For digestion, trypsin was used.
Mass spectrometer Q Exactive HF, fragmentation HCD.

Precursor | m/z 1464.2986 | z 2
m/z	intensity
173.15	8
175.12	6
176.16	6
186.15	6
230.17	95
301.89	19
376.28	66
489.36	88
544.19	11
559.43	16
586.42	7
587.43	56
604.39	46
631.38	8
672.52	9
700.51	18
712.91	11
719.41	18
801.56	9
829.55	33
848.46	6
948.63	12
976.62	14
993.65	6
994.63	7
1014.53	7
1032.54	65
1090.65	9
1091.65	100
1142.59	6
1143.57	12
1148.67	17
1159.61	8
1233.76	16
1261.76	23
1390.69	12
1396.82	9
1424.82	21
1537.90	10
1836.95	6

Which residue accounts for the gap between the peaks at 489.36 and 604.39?
Gap: 115.03 | Match: aspartate (D) | Residue mass: 115.03

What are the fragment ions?
376.28  y1
489.36  y2
604.39  y3
719.41  y4
848.46  y5
1032.54  y7
1390.69  y10
1836.95  y14
587.43  b1
700.51  b2
829.55  b3
976.62  b4
1091.65  b5
1148.67  b6
1261.76  b7
1424.82  b8
1537.90  b9
1014.53  y7-H2O
1142.59  y8-H2O
1143.57  y8-NH3
559.43  a1
672.52  a2
801.56  a3
948.63  a4
1233.76  a7
1396.82  a8
544.19  internal PSEDD
230.17  cleaved tag

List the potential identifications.
(tmt)-K(tmt)LEFDGLYITEQPSEDDIK(tmt) [99%]

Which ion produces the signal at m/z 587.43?
m/z 587.43 = b1; the first residue (K), charge 1+.

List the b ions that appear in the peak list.
b1, b2, b3, b4, b5, b6, b7, b8 and b9.